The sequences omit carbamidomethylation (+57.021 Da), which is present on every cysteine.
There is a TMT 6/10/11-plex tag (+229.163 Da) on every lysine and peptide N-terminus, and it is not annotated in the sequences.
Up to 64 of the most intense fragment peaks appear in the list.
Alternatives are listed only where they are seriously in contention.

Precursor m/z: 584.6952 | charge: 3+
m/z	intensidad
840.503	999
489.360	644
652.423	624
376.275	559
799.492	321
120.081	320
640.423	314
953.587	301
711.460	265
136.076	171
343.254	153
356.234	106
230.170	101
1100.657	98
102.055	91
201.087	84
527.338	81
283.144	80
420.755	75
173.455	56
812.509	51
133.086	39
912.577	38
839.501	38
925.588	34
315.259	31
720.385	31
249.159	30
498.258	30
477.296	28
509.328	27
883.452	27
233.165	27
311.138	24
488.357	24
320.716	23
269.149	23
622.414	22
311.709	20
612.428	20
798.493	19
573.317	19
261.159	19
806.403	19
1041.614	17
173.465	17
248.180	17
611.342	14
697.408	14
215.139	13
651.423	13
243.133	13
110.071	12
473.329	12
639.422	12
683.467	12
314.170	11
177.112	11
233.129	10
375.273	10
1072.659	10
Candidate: IPSLAELFYLK (confident)
Mods: only the fixed ones
Monoisotopic mass: 1751.0639 Da
Intensity explained: 89%
Bonds covered: 9 of 10
Protein match: Cilia- and flagella-associated protein 410 (CFAP410, O43822)
Order not fixed by the main ion series: P2-S3
Peak assignments: 840.503 [b6], 489.360 [y2], 652.423 [y3], 376.275 [y1], 799.492 [y4], 120.081 [F immonium], 640.423 [b4], 953.587 [b7], 711.460 [b5], 136.076 [Y immonium], 343.254 [b1], 230.170 [intact tag], 1100.657 [b8], 102.055 [E immonium], 201.087 [internal-AE], 527.338 [b3], 283.144 [internal-FY-CO], 812.509 [a6], 912.577 [y5], 925.588 [a7], 315.259 [a1], 498.258 [internal-PSLAE], 509.328 [b3-H2O], 233.165 [internal-LF-CO], 311.138 [internal-FY], 622.414 [b4-H2O], 612.428 [a4], 261.159 [internal-LF], 1041.614 [y6], 611.342 [internal-PSLAEL], 215.139 [internal-EL-CO], 243.133 [internal-EL], 683.467 [a5], 314.170 [internal-LAE], 1072.659 [a8]

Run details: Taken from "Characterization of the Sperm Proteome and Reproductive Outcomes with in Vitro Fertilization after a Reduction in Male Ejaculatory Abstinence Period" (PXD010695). Source organism: Homo sapiens. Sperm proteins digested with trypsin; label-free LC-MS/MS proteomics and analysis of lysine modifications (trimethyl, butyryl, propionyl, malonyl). Digest: trypsin. Measured on Orbitrap Fusion (HCD).